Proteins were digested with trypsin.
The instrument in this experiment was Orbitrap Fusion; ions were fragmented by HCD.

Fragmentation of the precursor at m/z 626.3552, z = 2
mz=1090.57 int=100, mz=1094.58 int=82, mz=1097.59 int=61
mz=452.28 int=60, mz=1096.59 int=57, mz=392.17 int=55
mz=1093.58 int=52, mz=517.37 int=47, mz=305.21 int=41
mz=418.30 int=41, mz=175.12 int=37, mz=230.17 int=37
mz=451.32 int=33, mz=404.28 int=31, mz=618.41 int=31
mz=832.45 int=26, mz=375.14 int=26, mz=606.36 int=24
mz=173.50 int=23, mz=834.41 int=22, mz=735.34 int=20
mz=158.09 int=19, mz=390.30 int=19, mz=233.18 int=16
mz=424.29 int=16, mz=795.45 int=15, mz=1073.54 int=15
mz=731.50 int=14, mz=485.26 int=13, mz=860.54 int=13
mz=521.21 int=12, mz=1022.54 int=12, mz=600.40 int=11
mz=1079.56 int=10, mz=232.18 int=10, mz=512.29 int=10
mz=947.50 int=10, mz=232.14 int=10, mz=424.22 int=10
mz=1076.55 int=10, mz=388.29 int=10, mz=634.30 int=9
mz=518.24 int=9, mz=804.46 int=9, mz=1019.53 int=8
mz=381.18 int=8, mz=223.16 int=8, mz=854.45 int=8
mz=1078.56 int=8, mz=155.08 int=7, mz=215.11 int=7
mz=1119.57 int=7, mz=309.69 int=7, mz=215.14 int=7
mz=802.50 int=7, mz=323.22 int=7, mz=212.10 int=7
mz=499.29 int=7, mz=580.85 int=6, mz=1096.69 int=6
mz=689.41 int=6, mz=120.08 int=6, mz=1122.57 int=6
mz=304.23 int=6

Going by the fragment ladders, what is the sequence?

Since the precursor at m/z 626.3552 has charge 2+, its neutral mass is 1250.696 Da.

The y ions, taken from the C-terminus, build up from water plus a proton (19.018):
y1 175.12: +156.10 = R
y2 232.14: +57.02 = G
y3 392.17: +160.03 = C(+57.02)
y4 521.21: +129.04 = E
y5 634.30: +113.09 = L/I
y6 735.34: +101.04 = T
y7 834.41: +99.07 = V
Gap from the last y ion to MH+: 417.29 = L/I with the terminal +304.21

The b series is read from the N-terminus and starts from a proton (1.007):
b1 418.30: +417.29 = L/I with the terminal +304.21
b2 517.37: +99.07 = V
b3 618.41: +101.04 = T
b4 731.50: +113.09 = L/I
b5 860.54: +129.04 = E
Difference between MH+ less water and the last b ion: 373.15 = a stretch of undetermined residues

Assigned peptide [TMTpro]-LVTIEC[Carbamidomethyl]GR, theoretical mass 1250.698 Da. Note that the steps do not separate L from I.

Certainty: 99%
Peaks accounted for: 392.17 [y_3], 517.37 [b_2], 305.21 [tag ion], 418.30 [b_1], 175.12 [y_1], 618.41 [b_3], 375.14 [y_3-NH3], 834.41 [y_7], 735.34 [y_6], 158.09 [y_1-NH3], 390.30 [a_1], 731.50 [b_4], 860.54 [b_5], 521.21 [y_4], 600.40 [b_3-H2O], 232.14 [y_2], 634.30 [y_5], 215.11 [y_2-NH3]